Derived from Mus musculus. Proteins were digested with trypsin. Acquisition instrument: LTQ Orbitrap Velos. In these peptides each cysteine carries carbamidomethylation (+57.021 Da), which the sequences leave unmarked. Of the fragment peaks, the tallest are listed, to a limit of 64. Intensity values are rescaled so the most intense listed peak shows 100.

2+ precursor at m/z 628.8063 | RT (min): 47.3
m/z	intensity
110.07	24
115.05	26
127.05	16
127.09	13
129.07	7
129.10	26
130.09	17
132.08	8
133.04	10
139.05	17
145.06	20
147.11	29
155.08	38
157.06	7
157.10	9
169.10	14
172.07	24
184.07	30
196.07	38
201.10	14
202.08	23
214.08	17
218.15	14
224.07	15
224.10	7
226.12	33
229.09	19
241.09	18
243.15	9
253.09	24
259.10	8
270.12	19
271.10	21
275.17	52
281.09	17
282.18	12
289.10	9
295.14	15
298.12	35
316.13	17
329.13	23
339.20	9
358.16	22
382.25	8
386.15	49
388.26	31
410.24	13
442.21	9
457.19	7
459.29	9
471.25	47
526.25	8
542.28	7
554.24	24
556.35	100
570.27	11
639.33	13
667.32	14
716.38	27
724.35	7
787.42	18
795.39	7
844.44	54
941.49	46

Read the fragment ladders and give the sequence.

The precursor m/z of 628.8063 at charge 2+ translates to a neutral mass of 1255.598 Da.

With water plus a proton (19.018) as the starting point, the y ladder from the C-terminus reads:
y1 147.11: +128.09 = K
y2 218.15: +71.04 = A
y3 275.17: +57.02 = G
y4 388.26: +113.09 = L/I
y5 459.29: +71.03 = A
y6 556.35: +97.06 = P
y7 716.38: +160.03 = C(+57.02)
y8 787.42: +71.04 = A
y9 844.44: +57.02 = G
y10 941.49: +97.05 = P
Between the last y ion and the whole peptide (MH+): 315.12 = a gap that may be E + W (this step gives no order)

From a start of one proton (1.007), the b ions read from the N-terminal end:
b ion 115.05: +114.04 = tentatively N, or G + G
b ion 172.07: +57.02 = G
b ion 229.09: +57.02 = G
b ion 316.13: +87.04 = S

Putting the steps together: <114.04>GGSPGACPALGAK. This is not a full sequence. L = Leu or Ile.

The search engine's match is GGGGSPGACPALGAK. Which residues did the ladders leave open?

- GG: calculated 114.043, observed 114.04
The peptide's calculated mass is 1255.598 Da.

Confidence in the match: 0.99
Ion assignments: [(115.05, "b2"), (127.05, "int GS-H2O"), (127.09, "int PG-CO"), (129.07, "int GA"), (129.10, "y1-H2O"), (130.09, "y1-NH3"), (133.04, "imm. C(cam)"), (145.06, "int GS"), (147.11, "y1"), (155.08, "int PG"), (169.10, "int PA"), (172.07, "b3"), (184.07, "int GGS-H2O"), (201.10, "a4"), (202.08, "int GGS"), (218.15, "y2"), (226.12, "int PGA"), (229.09, "b4"), (259.10, "int GGGS"), (275.17, "y3"), (282.18, "int PAL"), (289.10, "int GAC"), (298.12, "b5-H2O"), (316.13, "b5"), (329.13, "int ACP"), (339.20, "int PALG"), (386.15, "int PGAC"), (388.26, "y4"), (410.24, "int PALGA"), (442.21, "int CPAL"), (459.29, "y5"), (471.25, "y10^2+"), (554.24, "int PGACPA"), (556.35, "y6"), (716.38, "y7"), (787.42, "y8"), (844.44, "y9"), (941.49, "y10")]